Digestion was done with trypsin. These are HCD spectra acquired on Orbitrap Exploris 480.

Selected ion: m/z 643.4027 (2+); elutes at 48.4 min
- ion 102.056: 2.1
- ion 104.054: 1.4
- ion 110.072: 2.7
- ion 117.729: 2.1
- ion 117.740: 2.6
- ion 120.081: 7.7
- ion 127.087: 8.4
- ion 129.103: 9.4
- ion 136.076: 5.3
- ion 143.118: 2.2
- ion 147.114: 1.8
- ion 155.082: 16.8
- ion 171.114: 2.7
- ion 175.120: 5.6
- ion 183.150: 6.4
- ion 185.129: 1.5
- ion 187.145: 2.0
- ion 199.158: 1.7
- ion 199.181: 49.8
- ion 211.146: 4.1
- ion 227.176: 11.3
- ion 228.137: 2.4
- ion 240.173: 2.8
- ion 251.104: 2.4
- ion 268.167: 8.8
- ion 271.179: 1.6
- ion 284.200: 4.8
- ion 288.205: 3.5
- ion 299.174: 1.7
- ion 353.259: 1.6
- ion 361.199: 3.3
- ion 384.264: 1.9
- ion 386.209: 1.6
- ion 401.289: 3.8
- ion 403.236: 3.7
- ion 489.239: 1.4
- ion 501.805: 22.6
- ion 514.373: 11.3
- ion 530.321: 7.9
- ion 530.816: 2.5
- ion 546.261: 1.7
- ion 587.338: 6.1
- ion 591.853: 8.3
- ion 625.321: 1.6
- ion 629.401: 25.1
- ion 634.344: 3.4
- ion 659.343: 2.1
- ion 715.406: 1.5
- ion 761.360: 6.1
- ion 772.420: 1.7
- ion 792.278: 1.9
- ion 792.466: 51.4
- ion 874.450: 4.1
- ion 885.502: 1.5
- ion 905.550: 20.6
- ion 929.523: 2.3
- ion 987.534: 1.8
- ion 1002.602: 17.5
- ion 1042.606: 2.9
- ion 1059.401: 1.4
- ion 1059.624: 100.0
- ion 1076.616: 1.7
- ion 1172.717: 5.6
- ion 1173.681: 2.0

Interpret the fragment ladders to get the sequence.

The precursor is at m/z 643.4027, its charge is 2+, and its neutral mass is 1284.791 Da.

Stepping through the y ions from the C-terminus, beginning from water plus a proton (19.018):
y1 175.120: +156.102 = R
y2 288.205: +113.085 = L/I
y3 401.289: +113.084 = L/I
y4 514.373: +113.084 = L/I
y5 629.401: +115.028 = D
y6 792.466: +163.065 = Y
y7 905.550: +113.084 = L/I
y8 1002.602: +97.052 = P
y9 1059.624: +57.022 = G
y10 1172.717: +113.093 = L/I
From the final y ion to the full peptide (MH+): 113.08 = L/I

b ladder as read from the N-terminus, with a proton (1.007) as the base:
b2 227.176: +226.169 = a mass that would fit L/I + L/I
b3 284.200: +57.024 = G
b? 772.420: +488.220 = an unresolved gap

The assignment is LIGPLYDLLLR, and calculation gives its mass as 1284.781 Da. These steps cannot tell L from I.

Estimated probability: 99%
Peak identities: [(1059.624, "y_9"), (792.466, "y_6"), (199.181, "a_2"), (629.401, "y_5"), (501.805, "y_8 2+"), (905.550, "y_7"), (1002.602, "y_8"), (155.082, "internal GP"), (227.176, "b_2"), (514.373, "y_4"), (268.167, "internal IGP"), (127.087, "internal GP-CO"), (530.321, "y_9 2+"), (183.150, "internal PL-CO"), (175.120, "y_1"), (1172.717, "y_10"), (136.076, "Y immonium"), (284.200, "b_3"), (211.146, "internal PL"), (401.289, "y_3"), (288.205, "y_2"), (1042.606, "y_9-NH3"), (171.114, "internal IG"), (143.118, "internal IG-CO"), (384.264, "y_3-NH3"), (772.420, "b_7"), (271.179, "y_2-NH3"), (715.406, "internal PLYDLL"), (489.239, "internal PLYD")]